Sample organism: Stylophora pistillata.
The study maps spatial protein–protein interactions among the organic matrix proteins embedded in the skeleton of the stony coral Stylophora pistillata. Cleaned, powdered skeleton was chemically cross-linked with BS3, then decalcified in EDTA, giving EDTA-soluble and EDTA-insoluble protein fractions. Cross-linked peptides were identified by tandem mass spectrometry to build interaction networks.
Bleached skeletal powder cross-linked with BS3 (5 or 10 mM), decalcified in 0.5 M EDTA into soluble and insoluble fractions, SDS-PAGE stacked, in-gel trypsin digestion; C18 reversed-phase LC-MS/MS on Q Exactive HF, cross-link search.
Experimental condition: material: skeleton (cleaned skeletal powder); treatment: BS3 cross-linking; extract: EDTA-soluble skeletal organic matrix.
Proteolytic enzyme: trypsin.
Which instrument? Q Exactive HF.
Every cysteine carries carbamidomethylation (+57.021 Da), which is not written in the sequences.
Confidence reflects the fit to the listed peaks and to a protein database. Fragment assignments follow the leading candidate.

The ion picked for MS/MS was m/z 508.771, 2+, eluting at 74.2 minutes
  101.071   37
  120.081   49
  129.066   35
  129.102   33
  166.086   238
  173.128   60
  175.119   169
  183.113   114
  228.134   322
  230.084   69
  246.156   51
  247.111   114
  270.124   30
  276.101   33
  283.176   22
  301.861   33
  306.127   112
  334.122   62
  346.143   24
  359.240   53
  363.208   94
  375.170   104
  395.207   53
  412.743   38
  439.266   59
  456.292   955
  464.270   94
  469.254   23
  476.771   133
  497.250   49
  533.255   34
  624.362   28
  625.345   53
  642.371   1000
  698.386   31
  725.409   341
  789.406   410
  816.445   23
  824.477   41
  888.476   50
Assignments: 101.071 (a2) | 129.066 (b2) | 175.119 (y1) | 228.134 (b3) | 246.156 (y2) | 247.111 (int VM(ox)) | 306.127 (int M(ox)W-CO) | 334.122 (int M(ox)W) | 359.240 (y3) | 363.208 (y6-CH4SO(2+)) | 375.170 (b4) | 395.207 (y6(2+)) | 439.266 (y4-NH3) | 456.292 (y4) | 476.771 (parent-CH4SO(2+)) | 497.250 (b5-CH4SO) | 625.345 (y5-NH3) | 642.371 (y5) | 725.409 (y6-CH4SO) | 789.406 (y6) | 824.477 (y7-CH4SO) | 888.476 (y7)
Best match: GAVM(ox)WPLAR
How sure: 0.99
Alternatives: none
Modifications: oxidation on M4 | Elemental formula: C46H73N13O11S | Bond coverage: 7 of 8 | From protein: Collagenase 3 (MMP13, A0A2B4SM34) | Protein positions: 250-258 | Observed mass: 1015.527 Da